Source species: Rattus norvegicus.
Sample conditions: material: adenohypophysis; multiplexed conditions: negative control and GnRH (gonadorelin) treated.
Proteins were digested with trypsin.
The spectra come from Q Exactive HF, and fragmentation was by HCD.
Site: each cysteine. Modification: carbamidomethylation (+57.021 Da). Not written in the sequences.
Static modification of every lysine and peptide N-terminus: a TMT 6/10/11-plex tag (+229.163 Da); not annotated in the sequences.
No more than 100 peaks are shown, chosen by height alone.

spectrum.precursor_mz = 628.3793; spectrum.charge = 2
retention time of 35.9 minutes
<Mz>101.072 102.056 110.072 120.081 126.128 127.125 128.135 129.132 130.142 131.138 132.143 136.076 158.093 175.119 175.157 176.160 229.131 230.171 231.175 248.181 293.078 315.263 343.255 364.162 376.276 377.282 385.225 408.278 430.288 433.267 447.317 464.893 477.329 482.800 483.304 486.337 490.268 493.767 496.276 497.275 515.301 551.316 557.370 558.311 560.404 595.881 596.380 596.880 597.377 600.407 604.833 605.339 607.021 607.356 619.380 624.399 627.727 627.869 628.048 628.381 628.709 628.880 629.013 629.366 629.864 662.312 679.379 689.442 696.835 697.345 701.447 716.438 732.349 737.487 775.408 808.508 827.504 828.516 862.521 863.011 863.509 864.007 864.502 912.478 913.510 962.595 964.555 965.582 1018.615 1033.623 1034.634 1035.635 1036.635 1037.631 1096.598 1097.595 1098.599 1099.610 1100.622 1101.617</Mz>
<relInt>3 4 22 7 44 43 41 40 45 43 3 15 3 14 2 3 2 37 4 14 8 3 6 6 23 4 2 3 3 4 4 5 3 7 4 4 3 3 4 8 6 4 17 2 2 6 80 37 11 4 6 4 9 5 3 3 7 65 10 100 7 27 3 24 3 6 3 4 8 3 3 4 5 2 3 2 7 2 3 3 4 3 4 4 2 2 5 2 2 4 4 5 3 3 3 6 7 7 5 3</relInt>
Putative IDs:
1. M(ox)AALFTK - 90%
Modified residues: oxidation on M1
Mass error: +2.3 ppm
Bond coverage: 5 of 6
Protein match: Small G protein signaling modulator 2 (Sgsm2, A0A0U1RS33)
Species: Rattus norvegicus
Fragment annotation:
376.276	y1
477.329	y2
624.399	y3
737.487	y4
808.508	y5
607.356	y3-NH3
862.521	y6-NH3
596.380	precursor-CH4SO 2+
619.380	precursor-H2O 2+
628.381	precursor 2+
120.081	imm. F
230.171	tag ion
126.128	reporter ion
127.125	reporter ion
128.135	reporter ion
129.132	reporter ion
130.142	reporter ion
131.138	reporter ion
132.143	reporter ion M+1
231.175	tag ion M+1
377.282	y1 M+1
596.880	precursor-CH4SO 2+ M+1
597.377	precursor-CH4SO 2+ M+2
628.880	precursor 2+ M+1